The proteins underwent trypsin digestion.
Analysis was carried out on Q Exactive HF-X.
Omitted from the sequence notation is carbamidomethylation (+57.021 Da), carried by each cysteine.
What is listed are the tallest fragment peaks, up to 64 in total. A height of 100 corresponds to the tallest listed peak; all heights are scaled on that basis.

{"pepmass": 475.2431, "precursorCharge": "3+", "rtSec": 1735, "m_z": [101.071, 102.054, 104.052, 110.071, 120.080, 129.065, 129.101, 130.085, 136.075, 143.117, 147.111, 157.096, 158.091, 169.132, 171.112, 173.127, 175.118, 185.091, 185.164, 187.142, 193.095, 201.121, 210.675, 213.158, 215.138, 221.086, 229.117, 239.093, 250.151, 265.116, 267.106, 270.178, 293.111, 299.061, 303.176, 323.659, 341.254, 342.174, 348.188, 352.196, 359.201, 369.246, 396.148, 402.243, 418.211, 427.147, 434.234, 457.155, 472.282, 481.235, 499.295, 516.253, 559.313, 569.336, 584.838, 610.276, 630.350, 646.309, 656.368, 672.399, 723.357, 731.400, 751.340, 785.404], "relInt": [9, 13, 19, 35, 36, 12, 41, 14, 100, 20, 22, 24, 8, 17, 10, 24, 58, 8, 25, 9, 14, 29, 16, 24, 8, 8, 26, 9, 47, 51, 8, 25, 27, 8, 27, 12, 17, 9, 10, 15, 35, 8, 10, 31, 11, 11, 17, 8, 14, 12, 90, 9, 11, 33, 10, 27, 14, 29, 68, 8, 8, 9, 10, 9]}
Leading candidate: TLHEELSDPVQR
Match confidence: very high, 99%
Modified residues: none; Molecular formula: C60H98N18O22; Precursor error: -2.0 ppm; Matched intensity: 30%; Measured neutral mass: 1422.707 Da
Explained peaks:
101.071: imm(Q)
102.054: imm(E)
110.071: imm(H)
158.091: y1-NH3
175.118: y1
187.142: a2
215.138: b2
250.151: y4(2+)
303.176: y2
342.174: y6-H2O(2+)
352.196: b3
396.148: int(HEE)
402.243: y3
481.235: b4
499.295: y4
610.276: b5
723.357: b6